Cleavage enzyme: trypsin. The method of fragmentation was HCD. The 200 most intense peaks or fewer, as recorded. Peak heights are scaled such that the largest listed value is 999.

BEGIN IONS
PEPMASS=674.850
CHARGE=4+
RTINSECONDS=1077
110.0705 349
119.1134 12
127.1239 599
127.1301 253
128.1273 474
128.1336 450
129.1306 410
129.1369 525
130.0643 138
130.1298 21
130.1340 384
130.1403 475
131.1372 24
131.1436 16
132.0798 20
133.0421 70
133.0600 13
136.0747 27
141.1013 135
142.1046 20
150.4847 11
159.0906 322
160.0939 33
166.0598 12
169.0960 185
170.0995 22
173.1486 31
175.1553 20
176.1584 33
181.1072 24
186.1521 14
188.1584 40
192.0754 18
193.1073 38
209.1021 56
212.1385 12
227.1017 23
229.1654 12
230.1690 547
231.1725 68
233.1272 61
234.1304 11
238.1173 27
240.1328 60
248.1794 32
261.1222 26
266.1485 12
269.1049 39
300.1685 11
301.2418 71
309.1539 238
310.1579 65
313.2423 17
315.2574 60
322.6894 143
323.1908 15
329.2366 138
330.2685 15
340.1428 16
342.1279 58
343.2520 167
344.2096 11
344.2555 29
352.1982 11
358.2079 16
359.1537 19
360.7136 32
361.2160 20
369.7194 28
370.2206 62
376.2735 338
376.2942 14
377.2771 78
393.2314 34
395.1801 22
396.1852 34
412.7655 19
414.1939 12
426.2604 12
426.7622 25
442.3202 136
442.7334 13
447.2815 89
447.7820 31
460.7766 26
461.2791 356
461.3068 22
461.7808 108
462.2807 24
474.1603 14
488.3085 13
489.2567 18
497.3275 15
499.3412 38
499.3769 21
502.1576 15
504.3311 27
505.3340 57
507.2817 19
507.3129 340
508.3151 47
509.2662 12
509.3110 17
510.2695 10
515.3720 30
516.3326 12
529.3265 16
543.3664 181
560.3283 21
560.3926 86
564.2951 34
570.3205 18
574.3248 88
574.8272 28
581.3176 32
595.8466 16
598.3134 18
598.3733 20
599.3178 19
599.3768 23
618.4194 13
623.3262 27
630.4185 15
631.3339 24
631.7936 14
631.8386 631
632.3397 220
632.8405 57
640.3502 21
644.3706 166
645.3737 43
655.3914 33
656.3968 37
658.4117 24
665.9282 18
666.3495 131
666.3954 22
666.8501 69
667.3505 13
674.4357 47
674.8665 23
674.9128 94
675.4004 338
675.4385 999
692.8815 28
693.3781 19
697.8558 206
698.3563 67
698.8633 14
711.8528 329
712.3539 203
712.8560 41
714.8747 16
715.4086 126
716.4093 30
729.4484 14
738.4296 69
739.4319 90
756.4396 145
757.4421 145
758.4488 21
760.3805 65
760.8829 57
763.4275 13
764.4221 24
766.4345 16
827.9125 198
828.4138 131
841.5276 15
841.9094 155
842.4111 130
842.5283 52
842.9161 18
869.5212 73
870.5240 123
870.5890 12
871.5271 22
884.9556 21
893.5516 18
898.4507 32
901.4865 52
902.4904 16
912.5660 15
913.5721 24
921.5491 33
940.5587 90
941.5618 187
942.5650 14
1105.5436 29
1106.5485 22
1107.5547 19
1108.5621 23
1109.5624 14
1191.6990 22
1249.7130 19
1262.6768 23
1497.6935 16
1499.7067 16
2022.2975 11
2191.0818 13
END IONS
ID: [+229.1629]-YGNK[+229.1629]PEDC[+57.0215]PYLWAHMK[+229.1629]
Estimated probability: 99%
Formula: C115[13C]12H189N26[15N]3O31S2 | Theoretical neutral mass: 2695.3859 Da | Cleavages seen: 13 of 15 | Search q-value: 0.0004 | Order taken from the database: G2-N3, P5-E6
Labelled peaks:
110.07: imm. H
127.12: reporter
127.13: reporter
128.13: reporter
128.13: reporter
129.13: reporter
129.14: reporter
130.13: reporter
130.13: reporter
130.14: reporter
131.14: reporter
131.14: reporter
133.04: imm. C(cam)
136.07: imm. Y
159.09: imm. W
160.09: imm. W 13C
181.11: internal AH-CO
209.10: internal AH
227.10: internal PE
230.17: tag ion
231.17: tag ion 13C
233.13: internal PY-CO
234.13: internal PY-CO 13C
261.12: internal PY
269.10: internal HM
300.17: internal LW
322.69: y3^2
323.19: y3^2 13C
340.14: internal AHM
342.13: internal PED
358.21: y4^2
376.27: y1
377.28: y1 13C
393.23: b1
395.18: internal WAH
442.73: y5-NH3^2
461.28: b4^2
461.78: b4^2 13C
462.28: b4^2 13C2
502.16: internal PEDC[+57.0215]
507.31: y2
508.32: y2 13C
529.33: internal GNK[+229.1629]
564.30: b3
574.32: b6^2
574.83: b6^2 13C
623.33: b7-NH3^2
631.84: b7^2
632.34: b7^2 13C
632.84: b7^2 13C2
644.37: y3
645.37: y3 13C
711.85: b8^2
712.35: b8^2 13C
712.86: b8^2 13C2
715.41: y4
716.41: y4 13C
760.38: b9^2
760.88: b9^2 13C
841.91: b10^2
842.41: b10^2 13C
842.92: b10^2 13C2
893.55: a4
898.45: b11^2
901.49: y5
902.49: y5 13C
921.55: b4
1262.68: b7